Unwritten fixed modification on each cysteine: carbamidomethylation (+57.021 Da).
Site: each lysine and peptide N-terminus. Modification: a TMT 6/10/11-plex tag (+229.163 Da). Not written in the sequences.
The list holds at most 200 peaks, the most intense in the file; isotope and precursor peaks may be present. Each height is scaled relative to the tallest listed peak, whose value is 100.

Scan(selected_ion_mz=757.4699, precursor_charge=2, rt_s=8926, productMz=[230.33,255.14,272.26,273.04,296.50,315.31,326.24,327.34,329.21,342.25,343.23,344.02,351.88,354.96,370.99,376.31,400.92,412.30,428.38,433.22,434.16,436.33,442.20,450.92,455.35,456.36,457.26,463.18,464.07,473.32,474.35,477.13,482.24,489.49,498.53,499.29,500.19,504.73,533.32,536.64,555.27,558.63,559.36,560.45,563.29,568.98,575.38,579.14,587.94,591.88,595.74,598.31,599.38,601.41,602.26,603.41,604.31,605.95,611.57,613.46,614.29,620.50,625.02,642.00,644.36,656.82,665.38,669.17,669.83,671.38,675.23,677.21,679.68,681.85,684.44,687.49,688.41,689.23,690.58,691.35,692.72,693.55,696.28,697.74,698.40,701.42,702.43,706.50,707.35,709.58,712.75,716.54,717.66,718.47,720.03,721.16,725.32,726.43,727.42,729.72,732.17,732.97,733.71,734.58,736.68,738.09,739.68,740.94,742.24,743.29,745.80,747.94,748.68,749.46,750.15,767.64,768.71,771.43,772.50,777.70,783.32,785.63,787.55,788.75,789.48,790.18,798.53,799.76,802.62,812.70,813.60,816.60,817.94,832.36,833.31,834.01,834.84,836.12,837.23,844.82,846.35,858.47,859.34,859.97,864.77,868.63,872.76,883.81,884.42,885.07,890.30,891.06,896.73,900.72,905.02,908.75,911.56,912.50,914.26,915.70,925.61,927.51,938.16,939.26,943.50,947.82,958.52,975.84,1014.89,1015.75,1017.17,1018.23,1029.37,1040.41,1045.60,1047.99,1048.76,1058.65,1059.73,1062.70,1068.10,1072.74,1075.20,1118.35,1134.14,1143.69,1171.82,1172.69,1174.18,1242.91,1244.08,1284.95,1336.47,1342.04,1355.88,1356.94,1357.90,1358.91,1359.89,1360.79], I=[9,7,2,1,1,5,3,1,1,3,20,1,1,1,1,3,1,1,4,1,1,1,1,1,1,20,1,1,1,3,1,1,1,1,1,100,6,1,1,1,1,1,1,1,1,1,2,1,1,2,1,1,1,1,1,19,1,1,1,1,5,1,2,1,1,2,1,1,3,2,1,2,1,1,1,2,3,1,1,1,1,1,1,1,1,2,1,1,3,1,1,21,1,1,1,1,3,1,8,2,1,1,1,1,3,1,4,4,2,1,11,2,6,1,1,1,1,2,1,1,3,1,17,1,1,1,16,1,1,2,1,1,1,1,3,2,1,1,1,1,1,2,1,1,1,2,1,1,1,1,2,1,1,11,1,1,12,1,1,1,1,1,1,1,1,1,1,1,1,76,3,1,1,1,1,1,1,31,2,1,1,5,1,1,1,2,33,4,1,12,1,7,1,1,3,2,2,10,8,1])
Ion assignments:
ion	m/z
y(5)	499.29
y(6) +D	614.29
y(7) +I	727.42
y(8) +A	798.53
y(9) +I	911.56
y(10) +F	1058.65
b(2) +LI	456.36
b(3) +F	603.41
b(4) +I	716.54
b(5) +A	787.55
b(6) +I	900.72
b(7) +D	1015.75
b(8) +G	1072.74
b(10) +VA	1242.91
y(2)-NH3	255.14
y(3)-NH3	326.24
a(1)	315.31
a(2)	428.38
a(3)	575.38
y(3) or b(1)	343.23
y(11) or b(9)	1171.82
precursor-H2O^2	748.68
b(2) isotope	457.26
y(5) isotope	500.19
b(3) isotope	604.31
b(4) isotope	717.66
y(9) isotope	912.50
y(10) isotope	1059.73
b(10) isotope	1244.08
Plausible peptides:
* LIFIAIDGVAPR (confidence 99%)
Modified residues: only the fixed ones | Chemical formula: C69[13C]4H121N16[15N]O17 | Precursor error: +1.4 ppm | Matched intensity: 64% | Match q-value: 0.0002 | Organism: Paratrimastix pyriformis | Order not fixed by the main ion series: L1-I2, V9-A10, P11-R12

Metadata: Organism: Paratrimastix pyriformis. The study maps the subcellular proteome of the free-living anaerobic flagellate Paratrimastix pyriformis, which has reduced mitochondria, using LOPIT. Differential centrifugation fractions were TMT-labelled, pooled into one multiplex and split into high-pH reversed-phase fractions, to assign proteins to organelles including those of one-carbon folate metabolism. Conditions of this sample: material: cells; tmt channels: differential centrifugation subcellular fractions (LOPIT). Digestion: trypsin. Which instrument and fragmentation? Orbitrap Fusion and CID. Fragment masses are of low resolution, good to about 0.5 m/z.